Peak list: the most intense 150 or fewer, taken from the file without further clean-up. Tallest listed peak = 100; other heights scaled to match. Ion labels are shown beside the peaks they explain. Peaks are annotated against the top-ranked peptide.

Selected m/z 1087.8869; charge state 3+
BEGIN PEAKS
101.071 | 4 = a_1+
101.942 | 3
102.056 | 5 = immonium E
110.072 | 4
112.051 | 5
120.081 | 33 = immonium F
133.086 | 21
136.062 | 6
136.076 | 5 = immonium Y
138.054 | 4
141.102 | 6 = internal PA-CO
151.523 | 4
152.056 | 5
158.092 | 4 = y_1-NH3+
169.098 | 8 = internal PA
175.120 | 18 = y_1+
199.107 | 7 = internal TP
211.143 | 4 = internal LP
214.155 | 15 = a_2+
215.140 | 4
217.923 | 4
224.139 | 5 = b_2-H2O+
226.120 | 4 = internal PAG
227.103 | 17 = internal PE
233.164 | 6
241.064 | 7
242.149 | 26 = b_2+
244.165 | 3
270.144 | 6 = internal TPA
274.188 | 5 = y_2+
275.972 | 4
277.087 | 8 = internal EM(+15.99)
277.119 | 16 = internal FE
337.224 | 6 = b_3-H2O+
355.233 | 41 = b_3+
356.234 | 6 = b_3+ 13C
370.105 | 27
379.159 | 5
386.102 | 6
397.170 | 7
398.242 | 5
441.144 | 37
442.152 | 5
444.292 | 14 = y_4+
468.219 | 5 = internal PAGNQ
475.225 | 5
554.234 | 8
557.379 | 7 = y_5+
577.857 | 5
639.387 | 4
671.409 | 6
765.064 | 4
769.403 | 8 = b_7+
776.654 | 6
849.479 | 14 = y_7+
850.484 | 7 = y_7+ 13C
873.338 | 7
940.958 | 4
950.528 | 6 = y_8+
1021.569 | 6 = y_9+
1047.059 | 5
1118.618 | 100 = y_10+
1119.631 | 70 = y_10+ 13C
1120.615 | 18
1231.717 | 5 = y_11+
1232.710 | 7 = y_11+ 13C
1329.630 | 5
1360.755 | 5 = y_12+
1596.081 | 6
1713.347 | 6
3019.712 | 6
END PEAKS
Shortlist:
  QLLPESTPAGNQEM(+15.99)ELFELPATYEIGIVR	0.90
Formula: C145H229N35O48S
Theoretical neutral mass: 3260.6275 Da
Bond coverage: 13 of 28
Taxon: Homo sapiens
Order not shown by the fragments: Q1-L2, P4-T7, P8-F17, Y23-E24, G26-I27

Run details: The sample material stems from Homo sapiens. Recorded for this sample: material: primary macrophages; treatment: influenza A virus infection (H3N2 Udorn); time: 6 h; extract: phosphopeptide enrichment (iron affinity); method: Q Exactive positive DDA top10 HCD, 110 min gradient. Protease for the digest: trypsin. These are HCD spectra.